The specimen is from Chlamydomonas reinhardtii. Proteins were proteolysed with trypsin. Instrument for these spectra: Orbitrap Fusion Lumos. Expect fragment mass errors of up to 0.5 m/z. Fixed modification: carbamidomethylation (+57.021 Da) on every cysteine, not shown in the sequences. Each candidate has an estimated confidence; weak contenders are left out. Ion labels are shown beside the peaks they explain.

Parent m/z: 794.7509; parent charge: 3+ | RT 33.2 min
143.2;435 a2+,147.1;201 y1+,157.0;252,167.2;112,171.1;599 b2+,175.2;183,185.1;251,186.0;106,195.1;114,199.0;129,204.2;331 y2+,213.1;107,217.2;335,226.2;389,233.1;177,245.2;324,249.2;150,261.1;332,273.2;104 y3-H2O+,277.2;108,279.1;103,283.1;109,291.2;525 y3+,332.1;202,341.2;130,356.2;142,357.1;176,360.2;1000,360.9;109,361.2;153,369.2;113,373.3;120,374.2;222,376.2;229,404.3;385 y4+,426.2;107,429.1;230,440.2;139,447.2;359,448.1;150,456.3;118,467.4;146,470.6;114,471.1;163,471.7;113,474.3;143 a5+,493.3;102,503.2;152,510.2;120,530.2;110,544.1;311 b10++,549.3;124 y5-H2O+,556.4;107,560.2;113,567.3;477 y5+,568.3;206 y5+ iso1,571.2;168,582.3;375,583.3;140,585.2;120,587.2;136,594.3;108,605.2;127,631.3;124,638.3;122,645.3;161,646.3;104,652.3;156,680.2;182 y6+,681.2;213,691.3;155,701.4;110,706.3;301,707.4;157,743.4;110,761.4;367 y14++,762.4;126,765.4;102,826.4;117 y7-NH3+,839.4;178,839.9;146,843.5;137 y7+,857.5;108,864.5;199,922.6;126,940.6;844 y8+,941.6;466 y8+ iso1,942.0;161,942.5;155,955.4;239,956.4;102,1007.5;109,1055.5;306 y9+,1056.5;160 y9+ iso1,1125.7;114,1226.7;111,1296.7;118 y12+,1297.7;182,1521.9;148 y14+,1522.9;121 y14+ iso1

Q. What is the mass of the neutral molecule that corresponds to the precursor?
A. It is 2381.231 Da, since (m/z − 1.00728) × 3 gives that value.

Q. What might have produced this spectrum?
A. AVFPSPFDPKAAVDPYLYLSGK
Est. probability: 99%
Not ruled out: none

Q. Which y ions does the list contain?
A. y1, y2, y3, y4, y5, y6, y7, y8, y9, y12 and y14.

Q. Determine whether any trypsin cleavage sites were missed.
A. Number missed: 1, directly after K10.